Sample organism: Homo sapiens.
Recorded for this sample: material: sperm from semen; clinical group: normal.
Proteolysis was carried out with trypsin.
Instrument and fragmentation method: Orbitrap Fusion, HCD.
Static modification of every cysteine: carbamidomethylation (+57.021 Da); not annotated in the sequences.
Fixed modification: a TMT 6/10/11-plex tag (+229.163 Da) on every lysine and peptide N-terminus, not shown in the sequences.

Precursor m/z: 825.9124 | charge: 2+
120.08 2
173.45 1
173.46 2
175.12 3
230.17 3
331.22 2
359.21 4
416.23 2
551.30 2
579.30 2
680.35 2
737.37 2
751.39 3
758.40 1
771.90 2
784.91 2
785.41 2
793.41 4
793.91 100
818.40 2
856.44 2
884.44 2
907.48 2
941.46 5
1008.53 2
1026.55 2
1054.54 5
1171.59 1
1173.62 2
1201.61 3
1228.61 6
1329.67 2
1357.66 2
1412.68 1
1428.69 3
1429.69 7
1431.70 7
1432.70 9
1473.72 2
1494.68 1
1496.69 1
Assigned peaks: Imm-F (120.08), y1 (175.12), intact tag (230.17), a1 (331.22), b1 (359.21), b2 (416.23), a3 (551.30), b3 (579.30), b4 (680.35), b5 (737.37), prec-CH4SO^2+ (793.91), a6 (856.44), b6 (884.44), y8-CH4SO (907.48), b7 (941.46), y9-CH4SO (1008.53), a8 (1026.55), b8 (1054.54), y10-CH4SO (1171.59), a9 (1173.62), b9 (1201.61), y11-CH4SO (1228.61), b10 (1329.67)
Suggested sequence: EGYTGFGLFQM[Oxidation]R
Certainty: very strong
Precursor mass error: +1.7 ppm | Explained intensity: 75% | Bond coverage: 11 of 11 | Stretches of unproven order: none